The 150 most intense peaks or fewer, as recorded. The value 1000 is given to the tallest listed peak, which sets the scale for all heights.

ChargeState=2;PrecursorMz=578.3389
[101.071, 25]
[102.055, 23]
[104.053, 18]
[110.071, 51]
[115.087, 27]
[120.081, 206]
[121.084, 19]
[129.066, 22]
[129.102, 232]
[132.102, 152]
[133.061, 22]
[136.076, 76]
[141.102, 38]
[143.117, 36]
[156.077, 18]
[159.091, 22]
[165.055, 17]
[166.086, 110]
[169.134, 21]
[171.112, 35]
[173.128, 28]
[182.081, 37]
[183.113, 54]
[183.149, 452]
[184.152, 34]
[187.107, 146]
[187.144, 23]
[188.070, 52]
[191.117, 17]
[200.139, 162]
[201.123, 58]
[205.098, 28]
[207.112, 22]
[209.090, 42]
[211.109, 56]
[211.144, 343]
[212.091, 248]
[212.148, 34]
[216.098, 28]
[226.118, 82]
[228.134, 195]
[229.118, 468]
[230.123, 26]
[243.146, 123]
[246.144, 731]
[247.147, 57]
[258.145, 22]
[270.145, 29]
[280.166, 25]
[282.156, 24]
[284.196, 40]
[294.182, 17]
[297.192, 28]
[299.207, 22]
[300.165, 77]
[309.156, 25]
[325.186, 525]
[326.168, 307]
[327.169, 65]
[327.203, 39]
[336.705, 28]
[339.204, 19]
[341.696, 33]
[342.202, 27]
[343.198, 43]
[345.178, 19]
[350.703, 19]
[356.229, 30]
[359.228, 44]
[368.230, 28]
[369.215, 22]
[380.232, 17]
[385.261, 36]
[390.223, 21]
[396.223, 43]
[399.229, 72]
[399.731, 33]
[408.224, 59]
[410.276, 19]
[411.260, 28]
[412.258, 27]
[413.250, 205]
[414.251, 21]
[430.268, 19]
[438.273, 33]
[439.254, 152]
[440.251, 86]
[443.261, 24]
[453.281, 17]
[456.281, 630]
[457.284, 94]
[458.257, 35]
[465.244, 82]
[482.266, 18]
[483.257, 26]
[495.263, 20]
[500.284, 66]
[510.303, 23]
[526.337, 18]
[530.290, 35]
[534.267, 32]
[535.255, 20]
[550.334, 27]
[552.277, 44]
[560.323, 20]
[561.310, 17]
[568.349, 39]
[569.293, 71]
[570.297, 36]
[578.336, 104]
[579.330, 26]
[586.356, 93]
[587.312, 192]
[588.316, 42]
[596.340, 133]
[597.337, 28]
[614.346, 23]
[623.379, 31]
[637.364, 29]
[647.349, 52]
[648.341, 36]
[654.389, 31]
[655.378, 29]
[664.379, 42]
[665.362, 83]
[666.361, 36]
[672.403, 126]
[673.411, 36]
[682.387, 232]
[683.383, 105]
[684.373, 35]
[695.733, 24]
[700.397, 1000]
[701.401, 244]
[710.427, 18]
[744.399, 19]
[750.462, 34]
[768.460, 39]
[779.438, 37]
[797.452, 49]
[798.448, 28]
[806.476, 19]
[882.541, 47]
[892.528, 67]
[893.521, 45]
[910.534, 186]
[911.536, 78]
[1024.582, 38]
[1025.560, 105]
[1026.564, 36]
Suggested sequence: NKGISSIPINL [99%]
Modified residues: none | Monoisotopic mass: 1154.6659 Da | Mass error: -2.3 ppm | Bond coverage: 9 of 10 | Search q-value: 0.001 | Measured neutral mass: 1154.663 Da | Peptide ends: one end was not made by the enzyme | Order not fixed by the main ion series: N1-K2
Fragment assignments: [(132.102, "y1"), (143.117, "int GI-CO"), (171.112, "int GI"), (173.128, "int IS-CO"), (183.113, "int IS-H2O"), (183.149, "int IP-CO"), (184.152, "int IP-CO+i"), (201.123, "int IS"), (211.144, "int IP"), (212.148, "int IP+i"), (226.118, "b2-NH3"), (228.134, "y2-H2O"), (229.118, "y2-NH3"), (230.123, "y2-NH3+i"), (243.146, "b2"), (246.144, "y2"), (247.147, "y2+i"), (258.145, "int GIS"), (282.156, "b3-H2O"), (299.207, "int KGI"), (300.165, "b3"), (325.186, "int PIN"), (341.696, "b7-H2O^2"), (342.202, "y3-NH3"), (345.178, "int GISS"), (350.703, "b7^2"), (359.228, "y3"), (390.223, "b8-H2O^2"), (396.223, "b4-NH3"), (399.229, "b8^2"), (399.731, "b8^2+i"), (411.260, "int SIPI"), (413.250, "b4"), (414.251, "b4+i"), (438.273, "y4-H2O"), (439.254, "y4-NH3"), (456.281, "y4"), (457.284, "y4+i"), (483.257, "b5-NH3"), (500.284, "b5"), (578.336, "precursor^2"), (587.312, "b6"), (588.316, "b6+i"), (672.403, "a7"), (673.411, "a7+i"), (682.387, "b7-H2O"), (700.397, "b7"), (701.401, "b7+i"), (779.438, "b8-H2O"), (797.452, "b8"), (798.448, "b8+i"), (882.541, "a9"), (892.528, "b9-H2O"), (910.534, "b9"), (911.536, "b9+i"), (1024.582, "b10")]

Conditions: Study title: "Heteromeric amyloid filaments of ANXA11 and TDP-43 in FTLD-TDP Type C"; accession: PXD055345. This one is from Homo sapiens. The sample: material: prefrontal cortex, sarkosyl-insoluble filament extract; clinical group: FTLD-TDP type C; extract: sarkosyl-insoluble, chymotrypsin digest; fraction: 4. Digestion: chymotrypsin. Run on Q Exactive Plus, fragmented with HCD.